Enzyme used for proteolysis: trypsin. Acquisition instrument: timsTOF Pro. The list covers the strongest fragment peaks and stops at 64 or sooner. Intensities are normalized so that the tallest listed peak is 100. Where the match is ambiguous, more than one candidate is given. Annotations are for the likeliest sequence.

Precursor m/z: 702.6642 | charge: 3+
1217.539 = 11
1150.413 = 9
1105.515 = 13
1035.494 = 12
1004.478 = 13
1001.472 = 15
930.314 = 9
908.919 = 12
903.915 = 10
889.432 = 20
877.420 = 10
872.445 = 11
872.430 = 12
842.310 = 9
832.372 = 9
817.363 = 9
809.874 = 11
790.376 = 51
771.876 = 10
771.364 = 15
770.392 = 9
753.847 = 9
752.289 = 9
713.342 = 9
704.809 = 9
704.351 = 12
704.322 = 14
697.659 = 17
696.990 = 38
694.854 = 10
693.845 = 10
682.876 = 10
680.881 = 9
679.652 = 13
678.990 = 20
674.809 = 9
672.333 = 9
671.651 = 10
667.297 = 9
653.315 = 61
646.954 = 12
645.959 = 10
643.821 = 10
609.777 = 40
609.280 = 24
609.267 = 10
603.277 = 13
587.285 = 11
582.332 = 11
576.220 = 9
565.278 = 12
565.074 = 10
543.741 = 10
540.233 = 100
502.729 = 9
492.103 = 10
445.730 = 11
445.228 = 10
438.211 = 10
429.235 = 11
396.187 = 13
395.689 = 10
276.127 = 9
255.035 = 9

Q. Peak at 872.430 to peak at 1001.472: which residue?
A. Difference 129.042, in line with glutamate (E) (residue mass 129.043).

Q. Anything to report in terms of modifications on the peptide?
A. No.

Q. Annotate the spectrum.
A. y4 (540.233), y5 +L (653.315), y6 +H (790.376), y6^2+ (395.689), y7 +V (889.432), y7^2+ (445.228), y8 +D (1004.478), y8^2+ (502.729), y9 +T (1105.515), y13^2+ (771.364), y16^2+ +HGA (903.915), y17^3+ +E (645.959), y18^3+ +V (678.990), b6 (565.278), b9 +HGL (872.430), b10 +E (1001.472), b12 +TD (1217.539), b12^2+ (609.280), b17^2+ (908.919), y10-NH3^2+ (609.267), y12-H2O^2+ (693.845), precursor-NH3^3+ (696.990)

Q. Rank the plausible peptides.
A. AVEHGAHGLETDVHLSYDR
Chance of being right: 0.99